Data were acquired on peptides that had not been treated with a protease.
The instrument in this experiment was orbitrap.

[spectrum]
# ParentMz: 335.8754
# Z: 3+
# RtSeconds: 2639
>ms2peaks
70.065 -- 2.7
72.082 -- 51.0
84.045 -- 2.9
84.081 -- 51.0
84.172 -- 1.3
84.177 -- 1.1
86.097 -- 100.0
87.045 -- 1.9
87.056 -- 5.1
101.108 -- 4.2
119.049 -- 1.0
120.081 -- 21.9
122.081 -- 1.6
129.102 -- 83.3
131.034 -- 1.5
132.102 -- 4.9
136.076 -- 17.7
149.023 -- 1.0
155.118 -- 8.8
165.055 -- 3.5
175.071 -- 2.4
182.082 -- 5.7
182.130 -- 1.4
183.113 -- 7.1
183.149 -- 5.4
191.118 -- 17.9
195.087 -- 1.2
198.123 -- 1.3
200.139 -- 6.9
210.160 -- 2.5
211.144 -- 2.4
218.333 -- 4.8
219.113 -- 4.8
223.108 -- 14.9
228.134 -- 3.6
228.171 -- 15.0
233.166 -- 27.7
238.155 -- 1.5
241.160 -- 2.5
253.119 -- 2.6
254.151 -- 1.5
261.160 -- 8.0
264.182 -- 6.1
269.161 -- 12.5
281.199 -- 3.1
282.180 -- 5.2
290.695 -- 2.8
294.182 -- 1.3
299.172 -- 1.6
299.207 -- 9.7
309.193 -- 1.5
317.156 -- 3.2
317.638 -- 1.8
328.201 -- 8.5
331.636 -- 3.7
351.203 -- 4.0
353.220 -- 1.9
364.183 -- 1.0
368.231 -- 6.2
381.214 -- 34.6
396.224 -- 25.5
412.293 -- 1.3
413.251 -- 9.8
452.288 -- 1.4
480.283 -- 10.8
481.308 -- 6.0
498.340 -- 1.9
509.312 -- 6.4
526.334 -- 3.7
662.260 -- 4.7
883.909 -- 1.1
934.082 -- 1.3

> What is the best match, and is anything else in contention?
KVANLVKAY (confidence 99%)

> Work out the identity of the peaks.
{"immonium V": 72.08, "immonium K-17": 84.08, "immonium L/I": 86.10, "immonium N": 87.06, "a1": 101.11, "immonium Y": 136.08, "y1": 182.08, "b4-18(2+)": 198.12, "int. KA": 200.14, "b2-18": 210.16, "b2-17": 211.14, "int. NL": 228.13, "b2": 228.17, "y2": 253.12, "b3-18": 281.20, "b3-17": 282.18, "int. ANL": 299.17, "b3": 299.21, "y3-17": 364.18, "y3": 381.21, "b4-17": 396.22, "int. LVKA": 412.29, "b4": 413.25, "y4": 480.28, "a5": 498.34, "b5-17": 509.31, "b5": 526.33}

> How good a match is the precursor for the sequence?
m/z (calc) = 335.8746; error = +2.5 ppm.

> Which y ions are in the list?
y1, y2, y3 and y4.

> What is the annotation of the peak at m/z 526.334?
The peak at m/z 526.334 is b5: the first 5 residues (KVANL), charge 1+.